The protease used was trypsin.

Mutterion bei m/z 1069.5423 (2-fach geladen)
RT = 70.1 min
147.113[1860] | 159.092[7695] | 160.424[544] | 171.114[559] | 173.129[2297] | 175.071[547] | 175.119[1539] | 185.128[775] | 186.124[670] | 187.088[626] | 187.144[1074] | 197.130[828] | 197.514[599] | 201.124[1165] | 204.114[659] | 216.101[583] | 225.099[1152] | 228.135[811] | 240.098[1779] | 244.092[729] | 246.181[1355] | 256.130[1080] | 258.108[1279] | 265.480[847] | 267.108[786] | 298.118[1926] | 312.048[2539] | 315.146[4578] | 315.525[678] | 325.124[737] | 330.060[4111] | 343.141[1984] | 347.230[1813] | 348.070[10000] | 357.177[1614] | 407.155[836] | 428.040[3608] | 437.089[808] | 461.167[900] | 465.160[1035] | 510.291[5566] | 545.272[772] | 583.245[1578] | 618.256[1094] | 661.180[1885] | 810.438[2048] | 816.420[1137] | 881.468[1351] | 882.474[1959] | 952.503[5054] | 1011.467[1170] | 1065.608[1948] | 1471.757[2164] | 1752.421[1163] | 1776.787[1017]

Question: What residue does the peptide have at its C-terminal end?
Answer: Lysine, written K.

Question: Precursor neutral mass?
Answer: Neutral mass = 2 × (m/z − 1.00728) = 2137.070 Da.

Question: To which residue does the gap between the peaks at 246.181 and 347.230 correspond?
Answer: Gap 101.049: threonine (T), residue mass 101.048.

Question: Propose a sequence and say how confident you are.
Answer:
1. SSWQEVNELIAASNVYTVK 0.99

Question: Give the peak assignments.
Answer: 147.113: y1 +K, 246.181: y2 +V, 347.230: y3 +T, 510.291: y4 +Y, 810.438: y7 +SNV, 881.468: y8 +A, 952.503: y9 +A, 1065.608: y10 +I, 175.071: b2 +SS, 618.256: b5 +WQE, 816.420: y15-H2O^2, 343.141: b3-H2O, 357.177: int. QEV, 159.092: immonium W

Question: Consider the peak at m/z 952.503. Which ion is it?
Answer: The m/z 952.503 peak is y9, meaning the last 9 residues (AASNVYTVK), charge 1+.

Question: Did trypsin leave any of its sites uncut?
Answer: No missed cleavages.

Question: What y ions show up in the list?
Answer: y1, y2, y3, y4, y7, y8, y9 and y10.

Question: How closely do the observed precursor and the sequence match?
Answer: Using the theoretical m/z of 1069.5419, one obtains an error of +0.4 ppm.